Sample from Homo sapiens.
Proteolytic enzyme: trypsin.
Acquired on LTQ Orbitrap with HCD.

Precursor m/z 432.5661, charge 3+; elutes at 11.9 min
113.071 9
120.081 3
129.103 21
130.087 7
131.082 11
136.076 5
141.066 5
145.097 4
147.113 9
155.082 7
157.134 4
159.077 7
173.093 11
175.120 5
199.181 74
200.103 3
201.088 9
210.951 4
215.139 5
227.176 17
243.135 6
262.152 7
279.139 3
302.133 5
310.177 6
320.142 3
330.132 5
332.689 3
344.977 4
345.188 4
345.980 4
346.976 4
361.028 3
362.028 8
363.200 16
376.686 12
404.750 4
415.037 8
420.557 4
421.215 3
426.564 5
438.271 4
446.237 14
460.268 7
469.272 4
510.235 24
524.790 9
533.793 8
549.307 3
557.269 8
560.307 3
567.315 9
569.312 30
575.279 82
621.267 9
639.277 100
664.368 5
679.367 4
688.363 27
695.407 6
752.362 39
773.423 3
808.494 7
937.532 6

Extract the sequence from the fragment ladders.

Converting the precursor at m/z 432.5661 (3+) to neutral mass gives 1294.676 Da.

y ladder (C-terminus first), start = water + proton (19.018):
y1 147.113: +128.095 = K
y2 310.177: +163.064 = Y
y3 438.271: +128.094 = K
y4 567.315: +129.044 = E
y5 695.407: +128.092 = K
y6 808.494: +113.087 = L/I
y7 937.532: +129.038 = E
Last y ion to MH+: 358.15 = an open gap

From these steps alone: <gap 358.15>ELKEKYK. Each L may be isoleucine.

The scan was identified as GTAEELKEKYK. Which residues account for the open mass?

GTAE accounts for the 358.15 gap (calc. 358.149).
The whole peptide comes to 1294.677 Da, against 1294.676 measured.

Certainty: 99%
Matched peaks:
* 147.113 = y1
* 310.177 = y2
* 438.271 = y3
* 567.315 = y4
* 695.407 = y5
* 808.494 = y6
* 404.750 = y6^2
* 937.532 = y7
* 469.272 = y7^2
* 533.793 = y8^2
* 569.312 = y9^2
* 159.077 = b2
* 129.103 = y1-H2O
* 130.087 = y1-NH3
* 549.307 = y4-H2O
* 460.268 = y7-H2O^2
* 524.790 = y8-H2O^2
* 560.307 = y9-H2O^2
* 141.066 = b2-H2O
* 131.082 = a2
* 426.564 = precursor-H2O^3
* 302.133 = int TAE
* 330.132 = int AEE
* 136.076 = imm. Y
Another precursor seems to contribute: LLEM[Oxidation]TSR (2+), giving y1 175.120, b2 227.176, y2 262.152, y3 363.200, y4 510.235, y5 639.277, y6 752.362